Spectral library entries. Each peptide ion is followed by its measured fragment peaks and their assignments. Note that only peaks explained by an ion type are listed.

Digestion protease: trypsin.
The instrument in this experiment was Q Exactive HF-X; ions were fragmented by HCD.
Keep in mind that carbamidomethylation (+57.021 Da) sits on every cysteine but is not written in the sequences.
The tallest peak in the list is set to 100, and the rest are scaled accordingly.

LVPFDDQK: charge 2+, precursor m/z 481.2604
120.082:8 imm. F
129.104:28 y1-H2O
130.088:23 y1-NH3
147.115:18 y1
185.167:100 a2
213.162:22 b2
257.165:16 y2-H2O
258.147:25 y2-NH3
275.175:25 y2
360.160:10 PFD internal
375.182:52 y6²⁺
378.134:5 FDD internal
390.203:7 y3
475.187:35 PFDD internal
505.232:20 y4
652.302:31 y5
732.336:4 y6-NH3
749.355:58 y6
Reliability: secure, 99%

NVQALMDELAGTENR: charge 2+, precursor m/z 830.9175
101.073:31 imm. Q
104.055:6 imm. M
159.079:13 GT internal
172.111:6 QA-CO internal
175.122:23 y1
186.126:86 a2
200.106:27 QA internal
200.141:11 VQ-CO internal
214.122:44 b2
228.138:16 VQ internal
289.166:20 y2
299.176:10 VQA internal
313.192:16 QAL internal
325.156:9 b3-NH3
342.181:57 b3
396.194:7 b4-NH3
413.220:79 b4
418.210:11 y3
498.310:9 a5
509.281:15 b5-NH3
519.260:10 y4
526.308:22 b5
576.282:73 y5
640.323:8 b6-NH3
647.319:52 y6
760.405:30 y7
871.441:7 y8-H2O
889.449:39 y8
1004.477:72 y9
1135.521:100 y10
1248.605:65 y11
1319.645:64 y12
1430.671:12 y13-NH3
1447.707:24 y13
Reliability: secure, 99%

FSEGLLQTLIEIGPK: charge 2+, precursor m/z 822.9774
101.073:7 imm. Q
102.057:12 imm. E
120.083:71 imm. F
129.104:12 y1-H2O
143.120:9 GL-CO internal
147.115:20 y1
171.115:16 GL internal
187.074:8 EG internal
207.115:20 a2
214.158:7 LQ-CO internal
215.143:14 TL internal
217.101:14 b2-H2O
235.110:23 b2
242.154:17 LQ internal
244.169:14 y2
274.106:22 SEG internal
284.201:12 GLL internal
300.161:8 EGL internal
301.191:38 y3
346.142:15 b3-H2O
387.191:23 SEGL internal
414.274:29 y4
421.177:19 b4
506.267:36 a5
516.251:16 b5-H2O
534.260:14 b5
543.323:34 y5
629.338:10 b6-H2O
656.403:28 y6
769.484:23 y7
870.543:71 y8
876.454:8 b8
980.591:9 y9-H2O
981.577:26 y9-NH3
998.599:94 y9
1111.688:100 y10
1224.773:13 y11
1281.790:27 y12
Reliability: secure, 99%